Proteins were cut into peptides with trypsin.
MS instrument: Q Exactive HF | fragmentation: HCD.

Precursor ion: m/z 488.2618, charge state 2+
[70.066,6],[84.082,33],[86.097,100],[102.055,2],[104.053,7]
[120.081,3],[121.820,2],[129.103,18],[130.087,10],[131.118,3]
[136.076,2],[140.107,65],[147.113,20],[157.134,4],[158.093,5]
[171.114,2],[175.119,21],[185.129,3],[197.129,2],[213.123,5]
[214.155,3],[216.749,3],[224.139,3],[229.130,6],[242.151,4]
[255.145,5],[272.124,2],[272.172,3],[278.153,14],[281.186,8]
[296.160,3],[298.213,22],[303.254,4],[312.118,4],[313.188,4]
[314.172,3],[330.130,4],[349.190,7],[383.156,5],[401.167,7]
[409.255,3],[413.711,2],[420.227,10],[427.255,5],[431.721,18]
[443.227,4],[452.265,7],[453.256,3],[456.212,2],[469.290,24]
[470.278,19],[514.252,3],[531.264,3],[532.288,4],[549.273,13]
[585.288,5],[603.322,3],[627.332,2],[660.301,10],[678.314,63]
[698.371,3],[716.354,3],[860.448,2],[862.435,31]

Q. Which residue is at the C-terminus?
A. K, that is, lysine.

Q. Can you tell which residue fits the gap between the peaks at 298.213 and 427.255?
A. gap=129.042; residue=glutamate (E); residue mass=129.043

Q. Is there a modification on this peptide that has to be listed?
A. Yes, namely propionylation on K2.

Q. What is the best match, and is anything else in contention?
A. LK(+56.03)EEAAMK (confidence 0.90)

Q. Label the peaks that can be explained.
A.
- y1, 147.113
- y2, 278.153
- y3, 349.190
- y4, 420.227
- y5, 549.273
- y6, 678.314
- y7, 862.435
- y7^2+, 431.721
- b2, 298.213
- b3, 427.255
- b5, 627.332
- b5^2+, 314.172
- b6, 698.371
- y1-H2O, 129.103
- y1-NH3, 130.087
- y5-H2O, 531.264
- y6-H2O, 660.301
- b2-NH3, 281.186
- int. EAA, 272.124
- int. EEA-H2O, 312.118
- int. EEA, 330.130
- int. EEAA, 401.167
- int. K(+56.03)EEA, 514.252
- Imm-K-NH3, 84.082
- Imm-L/I, 86.097
- Imm-E, 102.055
- Imm-M, 104.053